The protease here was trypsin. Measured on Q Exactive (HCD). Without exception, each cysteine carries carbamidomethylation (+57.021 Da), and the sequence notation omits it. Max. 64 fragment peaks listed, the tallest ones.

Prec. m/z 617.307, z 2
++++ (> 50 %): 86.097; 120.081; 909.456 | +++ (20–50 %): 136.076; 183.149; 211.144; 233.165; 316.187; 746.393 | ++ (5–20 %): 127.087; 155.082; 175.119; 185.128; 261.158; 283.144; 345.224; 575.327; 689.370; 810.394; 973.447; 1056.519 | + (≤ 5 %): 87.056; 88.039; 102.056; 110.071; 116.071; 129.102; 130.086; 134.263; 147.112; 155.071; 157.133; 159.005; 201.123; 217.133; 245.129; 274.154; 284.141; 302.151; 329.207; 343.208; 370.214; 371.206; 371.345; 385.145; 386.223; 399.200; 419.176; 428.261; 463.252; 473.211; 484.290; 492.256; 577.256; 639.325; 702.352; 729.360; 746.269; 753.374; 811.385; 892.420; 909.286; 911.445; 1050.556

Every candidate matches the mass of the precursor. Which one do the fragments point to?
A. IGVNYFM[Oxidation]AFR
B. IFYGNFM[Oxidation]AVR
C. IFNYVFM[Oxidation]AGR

B; IFYGNFM[Oxidation]AVR.

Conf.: 99%
Labelled peaks:
- immonium L/I, 86.097
- immonium N, 87.056
- immonium F, 120.081
- immonium Y, 136.076
- y1, 175.119
- a2, 233.165
- b2, 261.158
- y3, 345.224
- y4-CH4SO, 428.261
- y4, 492.256
- y5-CH4SO, 575.327
- y5, 639.325
- y6-CH4SO, 689.370
- y7-CH4SO, 746.393
- y6, 753.374
- y7, 810.394
- y8-CH4SO, 909.456
- y8, 973.447
- y9-CH4SO, 1056.519